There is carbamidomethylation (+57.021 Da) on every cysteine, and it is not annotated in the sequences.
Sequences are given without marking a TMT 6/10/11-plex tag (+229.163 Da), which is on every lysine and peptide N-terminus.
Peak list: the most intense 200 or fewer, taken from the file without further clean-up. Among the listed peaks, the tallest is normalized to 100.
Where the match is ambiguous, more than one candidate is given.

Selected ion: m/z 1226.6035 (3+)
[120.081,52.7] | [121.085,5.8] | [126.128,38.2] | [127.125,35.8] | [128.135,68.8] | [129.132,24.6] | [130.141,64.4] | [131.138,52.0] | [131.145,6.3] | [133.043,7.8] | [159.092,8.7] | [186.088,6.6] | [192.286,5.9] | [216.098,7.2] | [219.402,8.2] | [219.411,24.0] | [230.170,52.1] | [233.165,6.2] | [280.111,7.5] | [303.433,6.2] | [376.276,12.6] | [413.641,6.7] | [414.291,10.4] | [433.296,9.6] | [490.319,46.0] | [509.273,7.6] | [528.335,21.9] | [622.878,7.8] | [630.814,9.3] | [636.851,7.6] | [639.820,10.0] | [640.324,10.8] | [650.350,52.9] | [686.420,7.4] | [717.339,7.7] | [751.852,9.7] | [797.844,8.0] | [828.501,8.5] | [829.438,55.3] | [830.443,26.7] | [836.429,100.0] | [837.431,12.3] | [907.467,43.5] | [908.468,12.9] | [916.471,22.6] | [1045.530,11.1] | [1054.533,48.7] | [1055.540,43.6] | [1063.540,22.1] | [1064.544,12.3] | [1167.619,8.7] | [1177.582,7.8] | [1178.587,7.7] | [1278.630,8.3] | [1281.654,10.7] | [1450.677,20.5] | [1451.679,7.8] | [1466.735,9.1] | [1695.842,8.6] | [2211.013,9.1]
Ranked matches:
#1 ALNWDSFNTGDCFILDLGQNIFAWCGGK (0.99)
Chemical formula: C161[13C]8H247N39[15N]2O47S2 | Theoretical neutral mass: 3676.7849 Da | Precursor mass error: +1.0 ppm | Explained intensity: 86% | Bonds covered: 18 of 27 | Source protein: Macrophage-capping protein (CAPG, P40121) | Protein positions: 154-181 | Organism: Homo sapiens | Stretches of unproven order: A1-L2, W4-D5, G10-D11, C12-L17, G18-Q19
Ion assignments: 836.43 y5, 128.14 reporter ion, 130.14 reporter ion, 829.44 b5, 650.35 y4, 120.08 imm. F, 230.17 whole tag, 131.14 reporter ion, 1054.53 y7, 490.32 y3, 1055.54 y7+i, 907.47 y6, 126.13 reporter ion, 127.13 reporter ion, 830.44 b5+i, 129.13 reporter ion, 916.47 b6, 1063.54 b7, 528.34 b3, 1450.68 b11, 908.47 y6+i, 376.28 y1, 837.43 y5+i, 1064.54 b7+i, 1045.53 b7-18, 1281.65 y9, 414.29 b2, 433.30 y2, 1466.74 y11, 1167.62 y8, 159.09 imm. W, 1278.63 b9, 1177.58 b8, 1451.68 b11+i, 133.04 imm. C(cam), 1178.59 b8+i, 216.10 int. NT, 186.09 int. GQ, 131.15 reporter ion, 121.09 imm. F+i

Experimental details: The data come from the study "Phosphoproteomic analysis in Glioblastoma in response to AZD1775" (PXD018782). The sample analysed here came from Homo sapiens. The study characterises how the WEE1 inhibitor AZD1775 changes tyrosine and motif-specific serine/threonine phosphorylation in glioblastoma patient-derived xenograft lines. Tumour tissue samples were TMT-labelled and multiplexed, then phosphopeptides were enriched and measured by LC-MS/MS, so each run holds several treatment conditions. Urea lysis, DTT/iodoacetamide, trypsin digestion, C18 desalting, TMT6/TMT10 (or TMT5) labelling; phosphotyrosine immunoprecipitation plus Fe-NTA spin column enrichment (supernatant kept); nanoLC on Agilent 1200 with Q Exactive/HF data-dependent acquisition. Proteins were digested with trypsin. How were the ions fragmented? By HCD.